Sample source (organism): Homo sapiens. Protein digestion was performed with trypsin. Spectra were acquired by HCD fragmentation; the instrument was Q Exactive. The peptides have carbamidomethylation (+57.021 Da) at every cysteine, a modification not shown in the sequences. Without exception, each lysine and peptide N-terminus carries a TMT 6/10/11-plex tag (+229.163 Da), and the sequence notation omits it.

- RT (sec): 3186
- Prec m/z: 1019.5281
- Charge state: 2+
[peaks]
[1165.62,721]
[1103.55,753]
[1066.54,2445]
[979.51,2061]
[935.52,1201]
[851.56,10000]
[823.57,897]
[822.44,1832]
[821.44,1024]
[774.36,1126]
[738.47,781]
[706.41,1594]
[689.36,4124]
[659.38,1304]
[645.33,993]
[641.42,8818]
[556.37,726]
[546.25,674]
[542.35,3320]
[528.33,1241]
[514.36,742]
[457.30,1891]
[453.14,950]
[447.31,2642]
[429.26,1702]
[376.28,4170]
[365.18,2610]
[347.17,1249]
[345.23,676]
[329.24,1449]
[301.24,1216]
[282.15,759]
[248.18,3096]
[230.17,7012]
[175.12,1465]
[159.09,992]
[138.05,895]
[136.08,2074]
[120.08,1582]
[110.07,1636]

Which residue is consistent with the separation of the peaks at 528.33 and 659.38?
The distance between the peaks is 131.05, which fits the residue mass of methionine (M), 131.04.

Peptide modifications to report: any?
No reportable modification.

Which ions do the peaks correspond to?
175.12 (y1 +R); 689.36 (y7); 1103.55 (y10 +WID); 329.24 (b1 +V); 457.30 (b2 +Q); 528.33 (b3 +A); 659.38 (b4 +M); 822.44 (b5 +Y); 935.52 (b6 +I); 301.24 (a1); 136.08 (imm Y); 159.09 (imm W); 230.17 (whole tag)

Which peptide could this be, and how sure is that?
VQAMYIWIDGTGEGLR
Estimated confidence: 90%

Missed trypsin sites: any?
Missed sites: 0.

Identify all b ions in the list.
b1, b2, b3, b4, b5 and b6.

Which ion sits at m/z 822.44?
m/z 822.44: b5, the first 5 residues (VQAMY), charge 1+.

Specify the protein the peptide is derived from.
Glutamine synthetase (GLUL, P15104), residues 26 to 41.